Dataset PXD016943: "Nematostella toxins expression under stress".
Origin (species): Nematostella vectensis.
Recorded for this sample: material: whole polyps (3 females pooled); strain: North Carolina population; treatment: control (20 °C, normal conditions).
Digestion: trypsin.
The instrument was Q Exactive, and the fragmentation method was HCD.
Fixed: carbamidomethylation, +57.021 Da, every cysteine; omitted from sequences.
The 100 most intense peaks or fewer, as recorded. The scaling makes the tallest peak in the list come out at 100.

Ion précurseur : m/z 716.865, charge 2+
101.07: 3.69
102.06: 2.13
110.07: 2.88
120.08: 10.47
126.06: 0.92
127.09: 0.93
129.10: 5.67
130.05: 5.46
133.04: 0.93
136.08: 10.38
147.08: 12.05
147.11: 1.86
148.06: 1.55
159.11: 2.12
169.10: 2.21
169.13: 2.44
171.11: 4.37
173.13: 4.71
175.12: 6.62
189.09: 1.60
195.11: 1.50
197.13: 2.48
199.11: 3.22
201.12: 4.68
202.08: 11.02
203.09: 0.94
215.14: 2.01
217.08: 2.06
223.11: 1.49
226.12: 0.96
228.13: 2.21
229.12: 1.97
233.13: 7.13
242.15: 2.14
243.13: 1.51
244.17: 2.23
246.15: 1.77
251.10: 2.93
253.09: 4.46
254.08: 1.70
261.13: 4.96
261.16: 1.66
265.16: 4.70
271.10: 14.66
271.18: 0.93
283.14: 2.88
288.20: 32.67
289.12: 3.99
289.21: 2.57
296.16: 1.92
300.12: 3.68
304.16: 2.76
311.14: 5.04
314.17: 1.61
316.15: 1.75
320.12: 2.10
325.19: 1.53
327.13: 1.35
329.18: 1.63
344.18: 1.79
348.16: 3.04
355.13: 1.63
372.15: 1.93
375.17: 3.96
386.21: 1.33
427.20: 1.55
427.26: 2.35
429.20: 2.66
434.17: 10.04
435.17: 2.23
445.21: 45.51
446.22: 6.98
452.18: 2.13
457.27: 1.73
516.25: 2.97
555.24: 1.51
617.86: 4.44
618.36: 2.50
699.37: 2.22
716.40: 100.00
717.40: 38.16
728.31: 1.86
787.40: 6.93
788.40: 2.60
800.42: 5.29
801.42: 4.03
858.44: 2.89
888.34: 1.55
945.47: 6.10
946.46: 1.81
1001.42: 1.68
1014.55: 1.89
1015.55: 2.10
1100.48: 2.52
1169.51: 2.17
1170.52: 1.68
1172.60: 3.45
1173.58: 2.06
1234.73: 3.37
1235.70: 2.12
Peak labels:
mz,ion
102.06,E immonium
175.12,y1+
197.13,b2-CH4SO+
233.13,a2+
261.13,b2+
304.16,y2+
375.17,b3+
787.40,y7+
788.40,y7+ isotope
858.44,y8+
945.47,y9+
946.46,y9+ isotope
1014.55,b10+
1015.55,b10+ isotope
1172.60,y11+
Candidate: M(ox)INLSAPGTIDER [very likely, 90%]
Chemical formula: C59H101N17O22S; Share of listed intensity explained: 11%; Bond coverage: 8 of 12; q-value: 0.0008; Species: Nematostella vectensis